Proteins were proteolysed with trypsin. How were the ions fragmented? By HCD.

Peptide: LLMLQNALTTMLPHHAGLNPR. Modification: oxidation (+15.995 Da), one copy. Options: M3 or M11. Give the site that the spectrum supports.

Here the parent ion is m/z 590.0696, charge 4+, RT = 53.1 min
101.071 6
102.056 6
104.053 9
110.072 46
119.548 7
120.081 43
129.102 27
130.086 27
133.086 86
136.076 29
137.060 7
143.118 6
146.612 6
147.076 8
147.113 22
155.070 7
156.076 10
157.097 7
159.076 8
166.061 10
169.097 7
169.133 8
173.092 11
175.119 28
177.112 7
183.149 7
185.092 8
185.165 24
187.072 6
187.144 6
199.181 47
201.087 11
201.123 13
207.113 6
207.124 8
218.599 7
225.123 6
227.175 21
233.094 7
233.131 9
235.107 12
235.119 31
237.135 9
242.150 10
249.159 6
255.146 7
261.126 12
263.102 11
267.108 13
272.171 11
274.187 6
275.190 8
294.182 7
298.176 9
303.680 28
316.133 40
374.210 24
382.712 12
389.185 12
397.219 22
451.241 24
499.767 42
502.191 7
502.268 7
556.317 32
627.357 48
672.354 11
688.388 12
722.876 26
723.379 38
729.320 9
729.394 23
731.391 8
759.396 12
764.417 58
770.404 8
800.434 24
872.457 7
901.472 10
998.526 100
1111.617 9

Supporting ion data: b3 at 374.210, y13++ at 722.876 and b7 at 800.434. Fit: M3, not M11. The site turns out to be M3: LLM[Oxidation]LQNALTTMLPHHAGLNPR.

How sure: confident, 99%
Fragment assignments: y1 (175.119), y2 (272.171), y5 (556.317), y6 (627.357), y7 (764.417), y7++ (382.712), y8 (901.472), y8++ (451.241), y9 (998.526), y9++ (499.767), y10 (1111.617), y12++ (672.354), y13++ (722.876), b2 (227.175), b3 (374.210), b6 (729.394), b7 (800.434), y2-NH3 (255.146), a2 (199.181), PH-CO internal (207.124), TM internal (233.094), LM[Oxidation]-CO internal (233.131), PH internal (235.119), LQ internal (242.150), LM[Oxidation] internal (261.126), M[Oxidation]LQ internal (389.185), LM[Oxidation]LQ internal (502.268), imm. Q (101.071), imm. M (104.053), imm. H (110.072), y13++ iso1 (723.379)